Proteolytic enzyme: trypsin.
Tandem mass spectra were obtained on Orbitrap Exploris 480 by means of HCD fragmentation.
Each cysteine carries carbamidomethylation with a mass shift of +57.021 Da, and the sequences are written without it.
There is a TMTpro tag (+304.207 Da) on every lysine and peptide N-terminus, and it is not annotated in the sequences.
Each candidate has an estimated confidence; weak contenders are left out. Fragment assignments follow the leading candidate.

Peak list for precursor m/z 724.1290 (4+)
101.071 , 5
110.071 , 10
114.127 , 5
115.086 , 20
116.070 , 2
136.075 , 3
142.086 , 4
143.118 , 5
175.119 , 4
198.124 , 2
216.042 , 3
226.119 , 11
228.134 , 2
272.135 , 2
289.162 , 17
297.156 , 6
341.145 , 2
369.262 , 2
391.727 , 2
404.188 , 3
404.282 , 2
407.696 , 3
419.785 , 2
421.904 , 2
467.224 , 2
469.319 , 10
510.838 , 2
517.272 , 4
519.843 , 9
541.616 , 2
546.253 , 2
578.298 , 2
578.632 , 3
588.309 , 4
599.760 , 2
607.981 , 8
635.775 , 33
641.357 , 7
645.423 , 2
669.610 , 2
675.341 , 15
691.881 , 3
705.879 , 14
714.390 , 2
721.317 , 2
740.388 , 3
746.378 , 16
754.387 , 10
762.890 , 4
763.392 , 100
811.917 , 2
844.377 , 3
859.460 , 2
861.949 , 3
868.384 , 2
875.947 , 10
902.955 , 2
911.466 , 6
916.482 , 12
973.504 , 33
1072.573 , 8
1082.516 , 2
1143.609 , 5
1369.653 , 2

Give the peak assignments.
175.119 y1 +R
289.162 y2 +N
404.188 y3 +D
517.272 y4 +L
588.309 y5 +A
675.341 y6 +S
746.378 y7 +A
859.460 y8 +L
916.482 y9 +G
973.504 y10 +G
1072.573 y11 +V
1143.609 y12 +A
369.262 b1++ +K
419.785 b2++ +T
469.319 b3++ +V
519.843 b4++ +T
641.357 b5++ +Y[Phospho]
705.879 b6++ +E
763.392 b7++ +D
811.917 b8++ +P
875.947 b9++ +Q
911.466 b10++ +A
272.135 y2-NH3
510.838 b4-H2O++
754.387 b7-H2O++
902.955 b10-NH3++
198.124 internal PQ-CO
226.119 internal PQ
228.134 internal AVG
297.156 internal PQA
341.145 internal DPQ
101.071 imm(Q)
136.075 imm(Y)
216.042 imm(Y(ph))

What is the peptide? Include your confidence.
1) KTVTY[Phospho]EDPQAVGGLASALDNR (confidence 99%)

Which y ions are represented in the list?
y1, y2, y3, y4, y5, y6, y7, y8, y9, y10, y11 and y12.